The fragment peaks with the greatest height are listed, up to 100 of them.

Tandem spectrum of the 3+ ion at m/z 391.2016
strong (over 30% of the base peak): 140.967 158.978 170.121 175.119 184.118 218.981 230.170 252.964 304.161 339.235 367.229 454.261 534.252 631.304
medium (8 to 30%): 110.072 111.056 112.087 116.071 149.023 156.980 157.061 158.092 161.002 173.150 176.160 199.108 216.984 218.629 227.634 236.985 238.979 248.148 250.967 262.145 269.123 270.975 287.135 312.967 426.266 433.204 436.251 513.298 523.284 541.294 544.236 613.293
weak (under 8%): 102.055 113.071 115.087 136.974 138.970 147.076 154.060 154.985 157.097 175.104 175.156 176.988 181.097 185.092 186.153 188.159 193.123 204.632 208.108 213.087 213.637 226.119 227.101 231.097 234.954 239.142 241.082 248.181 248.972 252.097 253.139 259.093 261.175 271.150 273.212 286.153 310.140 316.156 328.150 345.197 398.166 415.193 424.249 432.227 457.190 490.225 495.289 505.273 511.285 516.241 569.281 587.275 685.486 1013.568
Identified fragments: b1 (367.229) | tag ion (230.170) | y4 (534.252) | y1 (175.119) | y2 (304.161) | y5 (631.304) | b1++ (184.118) | a1 (339.235) | b2 (454.261) | y3 (433.204) | H immonium (110.072) | b2-H2O++ (218.629) | b3 (541.294) | b2-H2O (436.251) | b3-H2O (523.284) | y1-NH3 (158.092) | a3 (513.298) | b2++ (227.634) | y2-NH3 (287.135) | a2 (426.266) | y5-H2O (613.293) | b3-H2O++ (262.145) | int(PT) (199.108) | R-NH3 immonium (112.087) | int(TE) (231.097) | y5++ (316.156) | int(PT-H2O) (181.097) | y3-H2O (415.193) | int(PTE-H2O) (310.140) | E immonium (102.055) | y4-H2O (516.241) | b3++ (271.150) | int(SP) (185.092) | int(EE-H2O) (241.082) | int(PTE) (328.150) | int(SP-CO) (157.097) | int(PTEE) (457.190) | int(EE) (259.093) | y2-H2O (286.153) | int(TE-H2O) (213.087)
Suggested sequence: [TMT6plex]-HSSPTEER
Confidence: confident
Modifications: a TMT 6/10/11-plex tag on the N-terminus
Error: -0.2 ppm
Organism: Homo sapiens
Measured neutral mass: 1170.583 Da
Order not fixed by the main ion series: none

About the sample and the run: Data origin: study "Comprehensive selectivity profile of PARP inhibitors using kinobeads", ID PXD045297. Species sampled: Homo sapiens. Experimental condition: material: lysate mix of HEK293, K-562, HepG2 cells and placenta; method: kinobeads pull-down, TMT labelled. Protein digestion was performed with trypsin.